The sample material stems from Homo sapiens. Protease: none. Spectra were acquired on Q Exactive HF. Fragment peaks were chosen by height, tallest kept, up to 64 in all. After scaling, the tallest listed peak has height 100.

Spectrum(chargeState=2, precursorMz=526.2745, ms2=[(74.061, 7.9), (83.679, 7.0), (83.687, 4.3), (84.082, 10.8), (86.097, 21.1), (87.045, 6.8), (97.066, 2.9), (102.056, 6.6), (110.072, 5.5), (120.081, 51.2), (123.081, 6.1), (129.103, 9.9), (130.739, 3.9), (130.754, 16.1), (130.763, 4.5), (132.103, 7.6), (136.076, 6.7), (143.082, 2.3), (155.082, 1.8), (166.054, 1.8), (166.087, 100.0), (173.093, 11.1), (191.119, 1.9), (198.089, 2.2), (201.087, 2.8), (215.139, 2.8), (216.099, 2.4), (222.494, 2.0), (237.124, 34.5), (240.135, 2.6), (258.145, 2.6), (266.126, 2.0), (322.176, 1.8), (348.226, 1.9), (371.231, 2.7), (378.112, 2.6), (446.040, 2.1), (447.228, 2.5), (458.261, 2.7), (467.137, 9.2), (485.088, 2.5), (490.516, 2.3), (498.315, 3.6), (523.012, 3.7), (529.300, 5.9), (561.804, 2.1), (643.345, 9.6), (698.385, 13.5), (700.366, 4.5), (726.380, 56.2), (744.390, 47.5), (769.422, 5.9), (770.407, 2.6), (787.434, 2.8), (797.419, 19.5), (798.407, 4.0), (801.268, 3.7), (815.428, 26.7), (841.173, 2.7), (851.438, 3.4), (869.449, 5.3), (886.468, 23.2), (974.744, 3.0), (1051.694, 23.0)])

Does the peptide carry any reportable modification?
The answer is no.

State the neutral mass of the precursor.
In daltons, 1050.534, from (m/z − 1.00728) × 2.

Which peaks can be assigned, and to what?
- 166.087: y1 +F
- 237.124: y2 +A
- 258.145: b2 +KE
- 371.231: b3 +L
- 458.261: b4 +S
- 529.300: b5 +A
- 643.345: b6 +N
- 322.176: b6(2+)
- 744.390: b7 +T
- 815.428: b8 +A
- 886.468: b9 +A
- 240.135: b2-H2O
- 726.380: b7-H2O
- 797.419: b8-H2O
- 798.407: b8-NH3
- 869.449: b9-NH3
- 787.434: a8
- 143.082: int. AA
- 155.082: int. TA-H2O
- 173.093: int. TA
- 198.089: int. NT-H2O
- 216.099: int. NT
- 74.061: imm T
- 84.082: imm K-NH3
- 86.097: imm L/I
- 102.056: imm E
- 120.081: imm F

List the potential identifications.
{"KELSANTAAF": "99%"}